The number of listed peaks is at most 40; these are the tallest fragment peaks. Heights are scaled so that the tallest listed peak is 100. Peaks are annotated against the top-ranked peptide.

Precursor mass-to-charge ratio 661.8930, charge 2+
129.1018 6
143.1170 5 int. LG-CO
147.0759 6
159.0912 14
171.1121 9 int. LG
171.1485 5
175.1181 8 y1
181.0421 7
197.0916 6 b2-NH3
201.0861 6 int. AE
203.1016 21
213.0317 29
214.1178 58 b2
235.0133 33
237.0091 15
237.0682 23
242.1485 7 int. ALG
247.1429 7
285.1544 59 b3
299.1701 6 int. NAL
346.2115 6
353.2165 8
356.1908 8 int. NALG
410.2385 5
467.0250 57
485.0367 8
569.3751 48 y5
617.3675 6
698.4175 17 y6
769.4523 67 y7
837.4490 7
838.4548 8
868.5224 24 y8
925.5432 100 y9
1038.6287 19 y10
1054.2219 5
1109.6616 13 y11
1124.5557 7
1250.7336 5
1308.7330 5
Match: VNALGVAEPIIAR
Confidence: almost certain
PTMs: none; Calculated mass: 1321.7718 Da; Mass error: -0.3 ppm; Share of listed intensity explained: 61%; Cleavages seen: 8 of 12; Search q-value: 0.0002; Protein match: Protein translocase subunit SecD (secD, A0A2K8UH74); Location: 240-252; Organism: Candidatus Thiodictyon; Residues whose order the peaks leave open: V1-N2, P9-A12

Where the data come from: The sample analysed here came from Candidatus Thiodictyon syntrophicum str. Cad16. Experimental condition: strain: Cad16T; genome: GCA_002813775.1; material: cells from in situ dialysis bag culture; medium: autotrophic Pfennig's medium II; setting: Lake Cadagno chemocline, in situ. Proteins were proteolysed with trypsin. Run on Q Exactive, fragmented with HCD.